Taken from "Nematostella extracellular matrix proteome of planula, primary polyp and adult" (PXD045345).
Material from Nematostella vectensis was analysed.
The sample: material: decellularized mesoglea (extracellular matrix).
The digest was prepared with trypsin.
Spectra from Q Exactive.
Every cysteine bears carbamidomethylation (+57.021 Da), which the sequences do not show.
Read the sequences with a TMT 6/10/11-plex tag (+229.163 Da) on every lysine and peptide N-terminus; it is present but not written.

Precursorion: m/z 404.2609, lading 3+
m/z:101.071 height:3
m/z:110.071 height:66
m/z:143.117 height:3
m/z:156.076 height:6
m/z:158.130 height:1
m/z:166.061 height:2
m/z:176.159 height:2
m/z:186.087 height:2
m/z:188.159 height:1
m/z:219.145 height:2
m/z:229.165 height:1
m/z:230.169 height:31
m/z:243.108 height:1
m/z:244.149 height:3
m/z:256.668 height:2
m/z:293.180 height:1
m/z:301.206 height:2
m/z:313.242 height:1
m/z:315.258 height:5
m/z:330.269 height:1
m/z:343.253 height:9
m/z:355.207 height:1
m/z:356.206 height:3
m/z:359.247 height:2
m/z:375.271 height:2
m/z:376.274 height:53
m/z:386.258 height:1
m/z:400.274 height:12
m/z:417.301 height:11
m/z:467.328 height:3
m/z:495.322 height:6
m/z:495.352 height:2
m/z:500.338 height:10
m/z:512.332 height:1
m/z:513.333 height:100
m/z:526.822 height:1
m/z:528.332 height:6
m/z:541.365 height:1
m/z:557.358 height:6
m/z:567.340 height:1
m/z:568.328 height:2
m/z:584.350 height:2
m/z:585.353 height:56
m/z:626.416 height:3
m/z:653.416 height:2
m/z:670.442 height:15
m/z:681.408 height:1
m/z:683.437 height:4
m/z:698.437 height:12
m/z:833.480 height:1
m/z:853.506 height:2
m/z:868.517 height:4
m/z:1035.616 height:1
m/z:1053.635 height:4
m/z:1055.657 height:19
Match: IGQGIHK, probability 0.99
PTMs: only the fixed ones
Chemical formula: C49[13C]8H97N13[15N]2O13
Calculated monoisotopic mass: 1209.7599 Da
Error: +0.8 ppm
Explained intensity: 82%
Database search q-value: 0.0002
Neutral mass: 1209.761 Da
Order taken from the database: none
Assigned peaks:
m/z:101.071 height:3 label:imm(Q)
m/z:110.071 height:66 label:imm(H)
m/z:143.117 height:3 label:unknown
m/z:156.076 height:6 label:unknown
m/z:158.130 height:1 label:unknown
m/z:166.061 height:2 label:unknown
m/z:176.159 height:2 label:unknown
m/z:186.087 height:2 label:int GQ
m/z:188.159 height:1 label:unknown
m/z:219.145 height:2 label:unknown
m/z:229.165 height:1 label:unknown
m/z:230.169 height:31 label:whole tag
m/z:243.108 height:1 label:int GQG
m/z:244.149 height:3 label:unknown
m/z:256.668 height:2 label:unknown
m/z:293.180 height:1 label:unknown
m/z:301.206 height:2 label:unknown
m/z:313.242 height:1 label:unknown
m/z:315.258 height:5 label:a1
m/z:330.269 height:1 label:unknown
m/z:343.253 height:9 label:b1
m/z:355.207 height:1 label:unknown
m/z:356.206 height:3 label:unknown
m/z:359.247 height:2 label:y1-NH3
m/z:375.271 height:2 label:unknown
m/z:376.274 height:53 label:y1
m/z:386.258 height:1 label:unknown
m/z:400.274 height:12 label:b2
m/z:417.301 height:11 label:unknown
m/z:467.328 height:3 label:unknown
m/z:495.322 height:6 label:y2-H2O
m/z:495.352 height:2 label:unknown
m/z:500.338 height:10 label:a3
m/z:512.332 height:1 label:unknown
m/z:513.333 height:100 label:y2
m/z:526.822 height:1 label:unknown
m/z:528.332 height:6 label:b3
m/z:541.365 height:1 label:unknown
m/z:557.358 height:6 label:a4
m/z:567.340 height:1 label:b4-H2O
m/z:568.328 height:2 label:b4-NH3
m/z:584.350 height:2 label:unknown
m/z:585.353 height:56 label:b4
m/z:626.416 height:3 label:y3
m/z:653.416 height:2 label:unknown
m/z:670.442 height:15 label:a5
m/z:681.408 height:1 label:b5-NH3
m/z:683.437 height:4 label:y4
m/z:698.437 height:12 label:b5
m/z:833.480 height:1 label:unknown
m/z:853.506 height:2 label:unknown
m/z:868.517 height:4 label:y6
m/z:1035.616 height:1 label:unknown
m/z:1053.635 height:4 label:unknown
m/z:1055.657 height:19 label:unknown